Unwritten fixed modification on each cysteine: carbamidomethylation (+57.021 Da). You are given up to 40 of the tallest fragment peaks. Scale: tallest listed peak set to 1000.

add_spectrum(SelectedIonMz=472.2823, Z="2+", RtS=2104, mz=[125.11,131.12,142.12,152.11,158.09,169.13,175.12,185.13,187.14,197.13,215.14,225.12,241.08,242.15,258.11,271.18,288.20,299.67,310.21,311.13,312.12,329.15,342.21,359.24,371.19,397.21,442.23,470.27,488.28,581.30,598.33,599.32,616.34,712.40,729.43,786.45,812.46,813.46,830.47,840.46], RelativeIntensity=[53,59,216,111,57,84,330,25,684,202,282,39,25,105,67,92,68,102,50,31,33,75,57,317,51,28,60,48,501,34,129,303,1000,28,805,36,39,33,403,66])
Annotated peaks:
y1 +R: 175.12
y2 +L: 288.20
y3 +A: 359.24
y4 +E: 488.28
y5 +Q: 616.34
y6 +I: 729.43
y7 +T: 830.47
b2 +LT: 215.14
y1-NH3: 158.09
y2-NH3: 271.18
y3-NH3: 342.21
y4-H2O: 470.27
y5-H2O: 598.33
y5-NH3: 599.32
y5-H2O^2+: 299.67
y6-NH3: 712.40
y7-H2O: 812.46
b2-H2O: 197.13
b3-H2O: 310.21
a2: 187.14
int AL: 185.13
int IQ: 242.15
int QE: 258.11
int QEA-H2O: 311.13
int QEA: 329.15
int IQE: 371.19
int IQEA: 442.23
Candidate peptides:
  LTIQEALR (0.99)
Molecular formula: C41H74N12O13
Bonds covered: 7 of 7
Precursor neutral mass: 942.550 Da
Residues whose order the peaks leave open: none

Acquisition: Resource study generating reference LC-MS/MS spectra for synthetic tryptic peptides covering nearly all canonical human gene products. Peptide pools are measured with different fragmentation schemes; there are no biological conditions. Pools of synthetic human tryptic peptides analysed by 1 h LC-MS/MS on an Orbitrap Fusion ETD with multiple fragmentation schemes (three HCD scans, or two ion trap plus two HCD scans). Conditions of this sample: run type: standard. The data were collected using HCD fragmentation. The peptides are synthetic standards.